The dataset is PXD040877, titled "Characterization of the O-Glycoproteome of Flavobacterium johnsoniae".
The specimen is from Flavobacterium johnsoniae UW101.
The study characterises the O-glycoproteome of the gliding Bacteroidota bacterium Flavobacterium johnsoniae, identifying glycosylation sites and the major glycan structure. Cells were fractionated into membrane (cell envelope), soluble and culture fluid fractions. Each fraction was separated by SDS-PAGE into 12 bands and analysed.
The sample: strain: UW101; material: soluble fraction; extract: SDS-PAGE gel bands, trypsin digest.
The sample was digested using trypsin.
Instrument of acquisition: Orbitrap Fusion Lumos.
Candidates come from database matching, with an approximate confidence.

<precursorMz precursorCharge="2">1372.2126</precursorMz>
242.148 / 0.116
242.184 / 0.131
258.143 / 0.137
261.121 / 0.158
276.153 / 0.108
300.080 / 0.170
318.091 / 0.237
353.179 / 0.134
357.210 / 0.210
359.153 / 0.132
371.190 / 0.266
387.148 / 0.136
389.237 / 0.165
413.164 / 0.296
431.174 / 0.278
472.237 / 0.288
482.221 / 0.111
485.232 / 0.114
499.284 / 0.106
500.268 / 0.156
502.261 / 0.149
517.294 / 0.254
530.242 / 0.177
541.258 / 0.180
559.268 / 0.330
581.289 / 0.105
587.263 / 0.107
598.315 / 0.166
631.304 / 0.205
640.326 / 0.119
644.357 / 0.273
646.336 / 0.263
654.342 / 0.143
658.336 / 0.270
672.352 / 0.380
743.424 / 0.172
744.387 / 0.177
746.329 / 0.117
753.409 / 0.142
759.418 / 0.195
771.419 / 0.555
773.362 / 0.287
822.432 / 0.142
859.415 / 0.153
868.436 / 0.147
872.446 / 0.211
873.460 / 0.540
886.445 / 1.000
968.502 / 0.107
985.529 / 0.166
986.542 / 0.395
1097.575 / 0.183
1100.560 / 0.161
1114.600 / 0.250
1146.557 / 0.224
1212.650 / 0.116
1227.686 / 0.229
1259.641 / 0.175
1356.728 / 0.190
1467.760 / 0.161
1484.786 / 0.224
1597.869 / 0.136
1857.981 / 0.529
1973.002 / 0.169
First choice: IKDDSLVDPYIQELQLNLEQIEK
Reliability: firm, 99%
Close rivals: none
Molecular formula: C122H199N29O42 | Calculated mass: 2742.4327 Da | Precursor mass error: -8.1 ppm | Intensity explained: 79% | Organism: Flavobacterium johnsoniae | Measured neutral mass: 2742.411 Da | Stretches of unproven order: I1-K2, P9-Y10, E22-K23
What each peak is:
m/z 276.15: y2
m/z 389.24: y3
m/z 517.29: y4
m/z 646.34: y5
m/z 759.42: y6
m/z 873.46: y7
m/z 986.54: y8
m/z 1114.60: y9
m/z 1227.69: y10
m/z 1356.73: y11
m/z 1484.79: y12
m/z 1597.87: y13
m/z 1857.98: y15
m/z 1973.00: y16
m/z 242.18: b2
m/z 357.21: b3
m/z 472.24: b4
m/z 559.27: b5
m/z 672.35: b6
m/z 771.42: b7
m/z 886.45: b8
m/z 1146.56: b10
m/z 1259.64: b11
m/z 258.14: y2-H2O
m/z 499.28: y4-H2O
m/z 500.27: y4-NH3
m/z 1097.58: y9-NH3
m/z 1467.76: y12-NH3
m/z 541.26: b5-H2O
m/z 654.34: b6-H2O
m/z 753.41: b7-H2O
m/z 868.44: b8-H2O
m/z 644.36: a6
m/z 743.42: a7
m/z 242.15: int IQ
m/z 261.12: int PY
m/z 300.08: int DDS-H2O
m/z 318.09: int DDS
m/z 353.18: int IQE-H2O
m/z 359.15: int KDD
m/z 371.19: int IQE
m/z 431.17: int DDSL
m/z 485.23: int NLEQ
m/z 502.26: int PYIQ
m/z 631.30: int PYIQE
m/z 744.39: int PYIQEL